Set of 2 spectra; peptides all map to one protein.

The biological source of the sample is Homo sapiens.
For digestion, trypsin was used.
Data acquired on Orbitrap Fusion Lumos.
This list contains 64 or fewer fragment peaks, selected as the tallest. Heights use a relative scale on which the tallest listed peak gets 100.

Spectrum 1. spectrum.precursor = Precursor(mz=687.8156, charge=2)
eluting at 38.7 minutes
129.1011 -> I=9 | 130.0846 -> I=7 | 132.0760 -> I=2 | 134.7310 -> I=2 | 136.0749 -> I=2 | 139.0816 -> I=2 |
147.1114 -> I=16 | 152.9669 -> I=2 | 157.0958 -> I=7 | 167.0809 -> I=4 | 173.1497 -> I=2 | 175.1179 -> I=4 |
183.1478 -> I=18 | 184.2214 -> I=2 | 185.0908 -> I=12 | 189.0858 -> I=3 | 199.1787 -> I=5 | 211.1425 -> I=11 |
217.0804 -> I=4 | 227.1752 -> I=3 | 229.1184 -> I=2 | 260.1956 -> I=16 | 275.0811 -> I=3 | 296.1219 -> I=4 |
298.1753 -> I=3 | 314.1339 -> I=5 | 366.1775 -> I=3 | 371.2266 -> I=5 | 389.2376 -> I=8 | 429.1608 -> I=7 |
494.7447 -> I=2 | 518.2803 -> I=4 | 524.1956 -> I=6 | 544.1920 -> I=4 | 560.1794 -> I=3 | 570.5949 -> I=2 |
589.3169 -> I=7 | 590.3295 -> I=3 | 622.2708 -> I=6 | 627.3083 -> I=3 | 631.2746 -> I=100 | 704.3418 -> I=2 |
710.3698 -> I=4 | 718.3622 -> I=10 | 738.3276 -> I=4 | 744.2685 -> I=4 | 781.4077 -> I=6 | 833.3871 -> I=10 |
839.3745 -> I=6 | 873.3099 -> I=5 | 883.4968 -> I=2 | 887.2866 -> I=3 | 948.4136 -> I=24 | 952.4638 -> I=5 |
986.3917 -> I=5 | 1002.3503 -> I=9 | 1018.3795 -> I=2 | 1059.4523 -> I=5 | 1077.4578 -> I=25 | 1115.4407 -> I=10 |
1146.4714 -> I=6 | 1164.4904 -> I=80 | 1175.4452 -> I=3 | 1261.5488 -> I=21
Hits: {"LPSEDDEAEELK": "near certain"}
Peak identities:
* 147.1114 = y1
* 260.1956 = y2
* 389.2376 = y3
* 518.2803 = y4
* 589.3169 = y5
* 718.3622 = y6
* 833.3871 = y7
* 948.4136 = y8
* 1077.4578 = y9
* 1164.4904 = y10
* 1261.5488 = y11
* 631.2746 = y11++
* 211.1425 = b2
* 298.1753 = b3
* 986.3917 = b9
* 1115.4407 = b10
* 129.1011 = y1-H2O
* 130.0846 = y1-NH3
* 371.2266 = y3-H2O
* 1059.4523 = y9-H2O
* 1146.4714 = y10-H2O
* 622.2708 = y11-H2O++
* 183.1478 = a2
* 157.0958 = internal PS-CO
* 167.0809 = internal PS-H2O
* 185.0908 = internal PS
* 189.0858 = internal SE-CO
* 217.0804 = internal SE
* 296.1219 = internal PSE-H2O
* 314.1339 = internal PSE
* 429.1608 = internal PSED

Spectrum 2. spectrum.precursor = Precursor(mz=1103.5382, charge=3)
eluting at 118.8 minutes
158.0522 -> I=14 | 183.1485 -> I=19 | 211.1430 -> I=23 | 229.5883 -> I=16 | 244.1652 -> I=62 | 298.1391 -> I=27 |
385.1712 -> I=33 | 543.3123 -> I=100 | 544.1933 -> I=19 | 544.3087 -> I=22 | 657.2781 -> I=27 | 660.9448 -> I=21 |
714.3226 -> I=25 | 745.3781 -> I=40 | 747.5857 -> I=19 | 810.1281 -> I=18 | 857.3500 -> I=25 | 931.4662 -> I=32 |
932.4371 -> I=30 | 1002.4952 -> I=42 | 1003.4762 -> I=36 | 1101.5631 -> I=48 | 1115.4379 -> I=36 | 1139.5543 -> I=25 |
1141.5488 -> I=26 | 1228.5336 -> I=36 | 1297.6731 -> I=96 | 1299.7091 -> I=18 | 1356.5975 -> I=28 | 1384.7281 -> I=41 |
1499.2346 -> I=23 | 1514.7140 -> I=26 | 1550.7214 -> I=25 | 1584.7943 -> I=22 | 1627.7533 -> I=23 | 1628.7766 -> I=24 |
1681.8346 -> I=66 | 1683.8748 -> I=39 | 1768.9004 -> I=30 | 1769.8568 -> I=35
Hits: {"LPSEDDEAEELKALSPAESPVVAWSDPTTPK": "near certain"}
Peak identities:
* 244.1652 = y2
* 543.3123 = y5
* 745.3781 = y7
* 931.4662 = y8
* 1002.4952 = y9
* 1101.5631 = y10
* 1297.6731 = y12
* 1384.7281 = y13
* 1584.7943 = y15
* 1681.8346 = y16
* 1768.9004 = y17
* 211.1430 = b2
* 657.2781 = b6
* 857.3500 = b8
* 1115.4379 = b10
* 1228.5336 = b11
* 1356.5975 = b12
* 714.3226 = b13++
* 1627.7533 = b15
* 183.1485 = a2
* 298.1391 = internal PAE
* 385.1712 = internal SPAE

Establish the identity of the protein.
Cyclic nucleotide-gated channel beta-1 (CNGB1, Q14028).

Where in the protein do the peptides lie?
LPSEDDEAEELK (515-526), LPSEDDEAEELKALSPAESPVVAWSDPTTPK (515-545).

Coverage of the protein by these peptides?
Residue count: 31 covered of 1251 total (2%).